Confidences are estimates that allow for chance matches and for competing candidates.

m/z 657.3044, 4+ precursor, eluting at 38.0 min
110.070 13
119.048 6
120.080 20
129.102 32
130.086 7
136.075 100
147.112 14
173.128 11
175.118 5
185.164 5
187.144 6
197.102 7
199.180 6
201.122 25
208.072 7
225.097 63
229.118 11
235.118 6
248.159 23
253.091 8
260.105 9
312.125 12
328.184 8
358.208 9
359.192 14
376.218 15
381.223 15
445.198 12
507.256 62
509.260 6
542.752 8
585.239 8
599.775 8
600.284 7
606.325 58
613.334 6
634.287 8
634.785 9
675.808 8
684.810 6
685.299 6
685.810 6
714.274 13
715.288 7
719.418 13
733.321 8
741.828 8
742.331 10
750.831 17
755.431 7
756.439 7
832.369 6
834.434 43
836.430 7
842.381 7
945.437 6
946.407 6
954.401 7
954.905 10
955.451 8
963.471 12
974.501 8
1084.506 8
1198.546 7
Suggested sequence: SHSSWEKLENSTNYEDLVMQTK (secure, 99%)
Molecular formula: C112H172N30O41S
Backbone bonds with an ion: 17 of 21
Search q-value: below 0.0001
Neutral mass: 2625.188 Da
Order not fixed by the main ion series: S1-H2, S4-W5, S11-N13
Peak annotations:
110.070 13 immonium H
119.048 6 ?
120.080 20 ?
129.102 32 y1-H2O
130.086 7 y1-NH3
136.075 100 immonium Y
147.112 14 y1
173.128 11 ?
175.118 5 ?
185.164 5 ?
187.144 6 ?
197.102 7 a2
199.180 6 ?
201.122 25 DL-CO internal
208.072 7 ?
225.097 63 b2
229.118 11 DL internal
235.118 6 ?
248.159 23 y2
253.091 8 ?
260.105 9 MQ internal
312.125 12 b3
328.184 8 DLV internal
358.208 9 y3-H2O
359.192 14 y3-NH3
376.218 15 y3
381.223 15 ?
445.198 12 ?
507.256 62 y4
509.260 6 ?
542.752 8 b9(2+)
585.239 8 b5
599.775 8 b10(2+)
600.284 7 ?
606.325 58 y5
613.334 6 ?
634.287 8 b11-H2O(2+)
634.785 9 b11-NH3(2+)
675.808 8 ?
684.810 6 b12-H2O(2+)
685.299 6 b12-NH3(2+)
685.810 6 ?
714.274 13 b6
715.288 7 ?
719.418 13 y6
733.321 8 ?
741.828 8 b13-H2O(2+)
742.331 10 b13-NH3(2+)
750.831 17 b13(2+)
755.431 7 ?
756.439 7 ?
832.369 6 b14(2+)
834.434 43 y7
836.430 7 ?
842.381 7 b7
945.437 6 ?
946.407 6 ?
954.401 7 b16(2+)
954.905 10 b16(2+) isotope
955.451 8 b8
963.471 12 y8
974.501 8 ?
1084.506 8 b9
1198.546 7 b10

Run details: The protein sample was treated with trypsin for digestion. Acquisition: HCD on Orbitrap Exploris 480.